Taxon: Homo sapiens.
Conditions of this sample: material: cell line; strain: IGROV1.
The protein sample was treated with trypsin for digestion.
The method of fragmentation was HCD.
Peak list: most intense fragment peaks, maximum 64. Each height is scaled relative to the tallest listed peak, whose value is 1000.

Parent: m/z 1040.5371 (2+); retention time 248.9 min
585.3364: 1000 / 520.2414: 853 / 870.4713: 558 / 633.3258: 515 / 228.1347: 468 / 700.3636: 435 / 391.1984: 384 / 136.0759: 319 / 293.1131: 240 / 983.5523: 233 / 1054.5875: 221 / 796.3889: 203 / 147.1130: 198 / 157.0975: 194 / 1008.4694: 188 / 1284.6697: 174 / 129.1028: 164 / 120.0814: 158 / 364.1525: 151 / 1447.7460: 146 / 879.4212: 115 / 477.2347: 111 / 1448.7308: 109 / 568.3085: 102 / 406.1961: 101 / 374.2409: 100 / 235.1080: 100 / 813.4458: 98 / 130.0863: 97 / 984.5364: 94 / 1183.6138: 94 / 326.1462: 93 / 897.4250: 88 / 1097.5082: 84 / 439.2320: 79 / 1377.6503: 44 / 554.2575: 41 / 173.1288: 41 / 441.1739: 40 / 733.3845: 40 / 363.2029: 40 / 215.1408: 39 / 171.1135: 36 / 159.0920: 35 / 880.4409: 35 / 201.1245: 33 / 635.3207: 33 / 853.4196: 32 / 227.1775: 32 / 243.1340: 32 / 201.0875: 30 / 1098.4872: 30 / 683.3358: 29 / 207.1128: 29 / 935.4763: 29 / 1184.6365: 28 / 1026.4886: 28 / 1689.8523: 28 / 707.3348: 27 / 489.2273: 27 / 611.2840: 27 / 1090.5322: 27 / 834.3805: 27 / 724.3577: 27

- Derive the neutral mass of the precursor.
  Applying (m/z − 1.00728) × 2 yields 2079.060 Da.

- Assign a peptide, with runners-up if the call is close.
  1) [Carbamyl]-LAYELYTEALGIDPNNIK, probability 99%

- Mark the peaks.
    585.3364 y5
  520.2414 b4
  870.4713 y8
  633.3258 b5
  228.1347 b2
  700.3636 y6
  391.1984 b3
  136.0759 immonium Y
  293.1131 int. YE
  983.5523 y9
  1054.5875 y10
  796.3889 b6
  147.1130 y1
  157.0975 b1
  1008.4694 b8-H2O
  129.1028 a1
  364.1525 int. AYE
  1447.7460 y13
  879.4212 b7-H2O
  477.2347 int. AYEL
  568.3085 y5-NH3
  406.1961 int. YEL
  374.2409 y3
  235.1080 int. AY
  813.4458 y7
  130.0863 y1-NH3
  326.1462 int. PNN
  1097.5082 b9
  439.2320 int. PNNI
  441.1739 int. DPNN
  363.2029 a3
  215.1408 int. EL-CO
  171.1135 int. LG
  243.1340 int. EL
  201.0875 int. EA
  683.3358 y6-NH3
  207.1128 int. AY-CO
  1026.4886 b8

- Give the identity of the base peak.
  Identity of m/z 585.3364: y5 - the last 5 residues (PNNIK), charge 1+.

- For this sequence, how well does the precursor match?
  Calc. m/z 1040.5335, error +3.5 ppm.

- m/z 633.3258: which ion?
  At m/z 633.3258 the ion is b5, which denotes the first 5 residues (LAYEL), charge 1+.